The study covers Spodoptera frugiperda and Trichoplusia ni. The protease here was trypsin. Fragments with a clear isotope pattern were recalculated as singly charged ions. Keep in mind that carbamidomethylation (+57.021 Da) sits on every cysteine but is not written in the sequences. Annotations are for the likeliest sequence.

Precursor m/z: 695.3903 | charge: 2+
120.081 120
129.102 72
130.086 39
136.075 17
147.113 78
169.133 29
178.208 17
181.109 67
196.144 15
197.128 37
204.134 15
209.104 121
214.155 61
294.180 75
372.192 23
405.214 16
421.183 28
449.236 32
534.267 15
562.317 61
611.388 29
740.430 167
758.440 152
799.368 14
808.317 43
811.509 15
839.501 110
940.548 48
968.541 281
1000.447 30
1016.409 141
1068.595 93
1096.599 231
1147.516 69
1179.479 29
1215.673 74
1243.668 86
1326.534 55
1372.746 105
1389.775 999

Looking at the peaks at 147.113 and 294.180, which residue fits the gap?
Peak-to-peak difference 147.067; matches phenylalanine (F), residue mass 147.068.

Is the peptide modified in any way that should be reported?
The answer is no.

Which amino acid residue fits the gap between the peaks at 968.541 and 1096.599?
The spacing of 128.058 matches glutamine (Q), whose residue mass is 128.059.

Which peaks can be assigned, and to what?
y1 +K at 147.11; y2 +F at 294.18; b5 at 611.39; b6 +E at 740.43; b7 +V at 839.50; b8 +E at 968.54; b9 +Q at 1096.60; b10 +F at 1243.67; y1-H2O at 129.10; y1-NH3 at 130.09; y3-NH3 at 405.21; a7 at 811.51; a8 at 940.55; a10 at 1215.67; parent at 1389.78; immonium F at 120.08

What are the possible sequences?
RLLVEEVEQFK [99%]

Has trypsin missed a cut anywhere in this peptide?
Missed cleavage count: 1; located after R1.